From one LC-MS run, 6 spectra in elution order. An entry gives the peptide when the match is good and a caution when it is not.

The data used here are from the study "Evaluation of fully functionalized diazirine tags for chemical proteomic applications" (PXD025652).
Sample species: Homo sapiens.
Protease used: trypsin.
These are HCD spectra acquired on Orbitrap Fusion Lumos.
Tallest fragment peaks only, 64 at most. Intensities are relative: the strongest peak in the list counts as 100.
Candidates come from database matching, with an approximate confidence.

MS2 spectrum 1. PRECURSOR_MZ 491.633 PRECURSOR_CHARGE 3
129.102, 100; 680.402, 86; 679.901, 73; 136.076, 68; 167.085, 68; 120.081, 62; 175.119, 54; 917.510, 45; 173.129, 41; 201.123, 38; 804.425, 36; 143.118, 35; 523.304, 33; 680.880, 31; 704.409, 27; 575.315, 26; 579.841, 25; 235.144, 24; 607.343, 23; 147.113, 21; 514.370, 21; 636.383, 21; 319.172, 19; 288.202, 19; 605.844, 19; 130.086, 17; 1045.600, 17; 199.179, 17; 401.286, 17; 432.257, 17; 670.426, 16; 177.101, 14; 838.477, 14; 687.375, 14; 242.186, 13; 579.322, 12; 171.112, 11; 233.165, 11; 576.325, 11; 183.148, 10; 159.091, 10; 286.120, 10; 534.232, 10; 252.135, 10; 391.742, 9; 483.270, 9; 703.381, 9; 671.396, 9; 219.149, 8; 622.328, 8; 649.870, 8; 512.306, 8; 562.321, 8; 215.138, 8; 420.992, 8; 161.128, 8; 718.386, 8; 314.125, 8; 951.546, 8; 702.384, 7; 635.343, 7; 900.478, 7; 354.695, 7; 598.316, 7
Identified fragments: 175.12 = y1 +R | 288.20 = y2 +L | 575.32 = y5 +GET | 703.38 = y6 +Q | 804.43 = y7 +T | 917.51 = y8 +L | 1045.60 = y9 +K | 523.30 = y9(2+) | 579.84 = y10(2+) +L | 636.38 = y11(2+) +L | 679.90 = y12(2+) +S | 201.12 = b2 +IS | 900.48 = y8-NH3 | 671.40 = y12-NH3(2+) | 173.13 = a2 | 680.40 = y12(2+) 13C
Leading candidate: ISLLKLTQGETLR picked at isotope +1 - confident

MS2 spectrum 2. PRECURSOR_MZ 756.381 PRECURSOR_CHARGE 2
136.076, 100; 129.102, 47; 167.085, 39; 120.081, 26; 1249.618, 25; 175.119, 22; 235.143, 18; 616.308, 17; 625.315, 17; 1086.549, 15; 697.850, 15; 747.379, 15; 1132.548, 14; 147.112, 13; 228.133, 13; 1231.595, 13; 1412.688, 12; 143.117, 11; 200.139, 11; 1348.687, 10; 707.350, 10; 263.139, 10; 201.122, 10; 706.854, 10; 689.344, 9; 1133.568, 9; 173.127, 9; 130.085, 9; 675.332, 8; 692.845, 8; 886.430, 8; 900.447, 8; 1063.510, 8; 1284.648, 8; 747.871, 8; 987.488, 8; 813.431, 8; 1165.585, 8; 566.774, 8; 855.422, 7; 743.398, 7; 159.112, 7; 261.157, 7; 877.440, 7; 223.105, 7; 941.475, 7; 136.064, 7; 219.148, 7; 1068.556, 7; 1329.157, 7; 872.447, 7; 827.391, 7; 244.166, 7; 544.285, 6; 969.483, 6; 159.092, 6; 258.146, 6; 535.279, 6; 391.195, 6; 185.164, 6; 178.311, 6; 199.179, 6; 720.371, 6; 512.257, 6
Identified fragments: 175.12 = y1 +R | 228.13 = b2 +QV | 900.45 = b8 | 987.49 = b9 +S | 1086.55 = b10 +V | 1249.62 = b11 +Y | 625.32 = b11(2+) | 969.48 = b9-H2O | 1068.56 = b10-H2O | 535.28 = b10-NH3(2+) | 1231.60 = b11-H2O | 616.31 = b11-H2O(2+) | 200.14 = a2 | 747.38 = parent-NH3(2+) | 136.08 = immonium Y
Leading candidate: QVLC[Carbamidomethyl]KAAESVYSR picked at isotope +1 - possible

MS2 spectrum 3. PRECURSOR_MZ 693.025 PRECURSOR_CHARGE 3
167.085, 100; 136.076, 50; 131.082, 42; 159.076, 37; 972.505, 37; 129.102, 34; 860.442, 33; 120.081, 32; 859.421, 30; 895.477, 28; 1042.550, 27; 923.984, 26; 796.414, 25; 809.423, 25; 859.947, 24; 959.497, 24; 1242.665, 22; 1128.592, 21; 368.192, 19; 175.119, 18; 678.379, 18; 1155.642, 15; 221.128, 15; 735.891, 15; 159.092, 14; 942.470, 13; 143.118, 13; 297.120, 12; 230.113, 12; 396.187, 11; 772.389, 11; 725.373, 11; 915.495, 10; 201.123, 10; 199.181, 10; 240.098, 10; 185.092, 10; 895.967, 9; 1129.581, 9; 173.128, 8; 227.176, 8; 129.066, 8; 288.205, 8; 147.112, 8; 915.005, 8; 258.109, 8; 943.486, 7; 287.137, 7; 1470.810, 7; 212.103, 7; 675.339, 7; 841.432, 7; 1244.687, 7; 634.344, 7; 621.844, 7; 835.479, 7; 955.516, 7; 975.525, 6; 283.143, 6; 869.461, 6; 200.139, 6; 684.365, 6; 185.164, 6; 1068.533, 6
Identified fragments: 175.12 = y1 +R | 725.37 = y5 | 796.41 = y6 +A | 895.48 = y7 +V | 1042.55 = y8 +F | 1155.64 = y9 +L | 1242.67 = y10 +S | 678.38 = y11(2+) +L | 735.89 = y12(2+) +D | 809.42 = y13(2+) +F | 859.95 = y14(2+) +T | 923.98 = y16(2+) +GA | 959.50 = y17(2+) +A | 159.08 = b2 +SA | 230.11 = b3 +A | 287.14 = b4 +G | 212.10 = b3-H2O | 942.47 = b18-H2O(2+) | 131.08 = a2 | 129.07 = internal AG | 173.13 = internal LS-CO | 201.12 = internal LS | 120.08 = immonium F | 136.08 = immonium Y | 860.44 = y14(2+) 13C
Leading candidate: SAAGATFDLSLFVAQKMYR picked at isotope +1 - confident

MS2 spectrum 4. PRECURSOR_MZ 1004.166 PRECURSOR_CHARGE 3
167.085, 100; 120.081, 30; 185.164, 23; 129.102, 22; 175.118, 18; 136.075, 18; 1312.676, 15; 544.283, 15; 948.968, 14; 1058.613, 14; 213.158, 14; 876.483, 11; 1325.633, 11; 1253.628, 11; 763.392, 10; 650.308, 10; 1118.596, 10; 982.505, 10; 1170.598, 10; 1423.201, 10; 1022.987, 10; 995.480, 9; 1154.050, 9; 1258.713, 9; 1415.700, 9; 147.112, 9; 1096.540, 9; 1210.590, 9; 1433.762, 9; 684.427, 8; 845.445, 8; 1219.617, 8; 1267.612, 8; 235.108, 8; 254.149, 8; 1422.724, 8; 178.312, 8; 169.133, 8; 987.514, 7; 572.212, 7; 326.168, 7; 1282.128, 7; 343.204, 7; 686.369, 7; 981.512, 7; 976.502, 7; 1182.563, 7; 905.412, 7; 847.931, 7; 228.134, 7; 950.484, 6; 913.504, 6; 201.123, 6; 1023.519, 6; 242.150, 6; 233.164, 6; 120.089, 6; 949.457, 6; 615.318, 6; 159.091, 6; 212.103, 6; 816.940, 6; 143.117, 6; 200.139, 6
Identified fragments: 175.12 = y1 +R | 544.28 = y5 | 615.32 = y6 +A | 686.37 = y7 +A | 847.93 = y16(2+) | 948.97 = y18(2+) +SD | 1253.63 = y23(2+) | 1325.63 = y25(2+) +SG | 213.16 = b2 +VI | 1282.13 = b24(2+) | 1182.56 = b11-H2O | 1154.05 = b21-NH3(2+) | 185.16 = a2 | 120.08 = immonium F
Leading candidate: VIFSGSLDFFSDSFFNSAVQKAAPGSQR picked at isotope +1 - probable

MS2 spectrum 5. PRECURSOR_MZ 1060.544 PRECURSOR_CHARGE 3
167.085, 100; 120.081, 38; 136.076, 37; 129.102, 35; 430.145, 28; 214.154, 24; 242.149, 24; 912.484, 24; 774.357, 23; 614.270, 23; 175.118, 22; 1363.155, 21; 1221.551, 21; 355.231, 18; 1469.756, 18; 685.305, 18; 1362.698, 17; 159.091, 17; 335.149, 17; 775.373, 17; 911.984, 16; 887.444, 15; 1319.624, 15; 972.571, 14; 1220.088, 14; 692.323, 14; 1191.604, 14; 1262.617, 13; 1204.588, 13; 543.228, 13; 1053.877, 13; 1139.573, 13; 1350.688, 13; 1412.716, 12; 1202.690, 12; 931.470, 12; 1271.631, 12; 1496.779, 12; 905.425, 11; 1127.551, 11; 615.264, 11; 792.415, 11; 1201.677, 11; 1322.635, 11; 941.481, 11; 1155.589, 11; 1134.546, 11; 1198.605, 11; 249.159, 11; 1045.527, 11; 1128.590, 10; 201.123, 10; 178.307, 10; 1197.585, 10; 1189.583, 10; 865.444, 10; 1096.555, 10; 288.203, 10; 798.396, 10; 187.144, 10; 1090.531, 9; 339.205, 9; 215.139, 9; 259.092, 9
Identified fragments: 175.12 = y1 +R | 335.15 = y2 +C[Carbamidomethyl] | 774.36 = y6 | 887.44 = y7 +L | 911.98 = y15(2+) | 1191.60 = y20(2+) | 1220.09 = y21(2+) +G | 242.15 = b2 +QI | 355.23 = b3 +L | 214.15 = a2 | 1053.88 = parent-H2O(3+) | 120.08 = immonium F | 136.08 = immonium Y | 912.48 = y15(2+) 13C
Leading candidate: QILVGDIGDTVEDPYTSFVKLLPLNDC[Carbamidomethyl]R picked at isotope +2 - probable

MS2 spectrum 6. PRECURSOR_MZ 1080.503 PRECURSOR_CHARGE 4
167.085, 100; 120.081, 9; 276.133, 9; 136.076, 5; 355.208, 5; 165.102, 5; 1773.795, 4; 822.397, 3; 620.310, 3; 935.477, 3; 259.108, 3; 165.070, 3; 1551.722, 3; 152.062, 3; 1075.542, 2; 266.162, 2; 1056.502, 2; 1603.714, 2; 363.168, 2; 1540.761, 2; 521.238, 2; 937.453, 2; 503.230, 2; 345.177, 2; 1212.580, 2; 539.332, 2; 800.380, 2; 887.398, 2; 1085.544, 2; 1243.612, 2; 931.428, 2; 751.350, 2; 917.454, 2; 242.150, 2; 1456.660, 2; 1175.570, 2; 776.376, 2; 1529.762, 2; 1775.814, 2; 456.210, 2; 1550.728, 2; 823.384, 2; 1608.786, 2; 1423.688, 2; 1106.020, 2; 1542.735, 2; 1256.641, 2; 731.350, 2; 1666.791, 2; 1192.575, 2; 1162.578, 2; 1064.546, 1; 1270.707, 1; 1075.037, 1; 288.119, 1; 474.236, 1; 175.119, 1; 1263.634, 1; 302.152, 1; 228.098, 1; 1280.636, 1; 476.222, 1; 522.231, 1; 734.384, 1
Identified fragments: none
Leading candidate: no peptide assigned